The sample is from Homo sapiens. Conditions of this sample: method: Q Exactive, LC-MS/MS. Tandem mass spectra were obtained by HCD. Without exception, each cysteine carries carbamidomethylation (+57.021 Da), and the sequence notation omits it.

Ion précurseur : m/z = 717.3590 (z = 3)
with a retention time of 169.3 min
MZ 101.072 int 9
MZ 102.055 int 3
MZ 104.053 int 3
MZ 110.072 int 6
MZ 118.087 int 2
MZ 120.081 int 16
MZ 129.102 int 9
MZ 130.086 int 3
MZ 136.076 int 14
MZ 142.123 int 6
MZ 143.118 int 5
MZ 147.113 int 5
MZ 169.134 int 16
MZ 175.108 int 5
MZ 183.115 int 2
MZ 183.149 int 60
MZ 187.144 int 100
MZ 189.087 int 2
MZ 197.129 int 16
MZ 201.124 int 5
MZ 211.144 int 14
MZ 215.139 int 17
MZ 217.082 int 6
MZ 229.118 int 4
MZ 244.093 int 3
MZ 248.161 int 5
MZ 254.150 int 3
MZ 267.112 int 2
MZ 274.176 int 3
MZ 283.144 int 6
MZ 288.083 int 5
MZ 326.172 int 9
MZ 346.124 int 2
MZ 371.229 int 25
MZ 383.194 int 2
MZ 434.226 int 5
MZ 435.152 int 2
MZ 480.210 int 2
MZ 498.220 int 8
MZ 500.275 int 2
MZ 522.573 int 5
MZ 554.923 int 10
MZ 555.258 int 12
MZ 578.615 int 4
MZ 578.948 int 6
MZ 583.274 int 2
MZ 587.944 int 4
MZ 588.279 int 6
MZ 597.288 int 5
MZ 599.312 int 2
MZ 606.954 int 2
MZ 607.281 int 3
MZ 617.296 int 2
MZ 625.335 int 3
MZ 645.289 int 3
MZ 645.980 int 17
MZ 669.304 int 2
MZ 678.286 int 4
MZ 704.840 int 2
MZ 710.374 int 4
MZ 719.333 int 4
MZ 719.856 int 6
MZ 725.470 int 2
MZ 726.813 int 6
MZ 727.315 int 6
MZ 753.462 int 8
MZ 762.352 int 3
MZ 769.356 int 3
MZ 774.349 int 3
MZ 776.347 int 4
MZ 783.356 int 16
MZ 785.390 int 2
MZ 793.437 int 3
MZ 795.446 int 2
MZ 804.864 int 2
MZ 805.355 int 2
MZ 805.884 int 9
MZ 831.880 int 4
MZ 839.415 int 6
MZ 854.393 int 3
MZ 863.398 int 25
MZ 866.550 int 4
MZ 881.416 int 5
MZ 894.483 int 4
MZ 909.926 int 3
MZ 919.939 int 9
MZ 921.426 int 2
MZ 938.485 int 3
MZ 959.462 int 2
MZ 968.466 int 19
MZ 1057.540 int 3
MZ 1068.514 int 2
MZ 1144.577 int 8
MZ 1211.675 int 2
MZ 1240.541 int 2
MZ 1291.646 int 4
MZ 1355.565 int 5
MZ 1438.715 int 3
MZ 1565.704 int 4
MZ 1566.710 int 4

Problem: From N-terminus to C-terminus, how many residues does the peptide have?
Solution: Residue count: 19.

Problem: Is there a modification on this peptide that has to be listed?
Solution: No, none.

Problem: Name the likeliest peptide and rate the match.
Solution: TIPIDGDFFSYTRHEPVGV (near certain, 99%)

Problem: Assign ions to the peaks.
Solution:
102.06,imm(E)
110.07,imm(H)
118.09,y_1
120.08,imm(F)
136.08,imm(Y)
175.11,y_2
183.15,internal IP-CO
187.14,a_2
197.13,b_2-H2O
201.12,internal ID-CO
211.14,internal IP
215.14,b_2
229.12,internal ID
254.15,internal PVG
274.18,y_3
288.08,internal DGD
326.17,internal PID
371.23,y_4
383.19,internal PIDG
435.15,internal DGDF
498.22,internal PIDGD
500.28,y_5
645.29,internal PIDGDF
645.98,y_17+++
719.86,y_12++
793.44,y_7
805.88,y_14++
854.39,y_15-H2O++
863.40,y_15++
881.42,b_15-H2O++
894.48,y_8
919.94,y_16++
959.46,y_17-H2O++
968.47,y_17++
1057.54,y_9
1144.58,y_10
1291.65,y_11
1438.72,y_12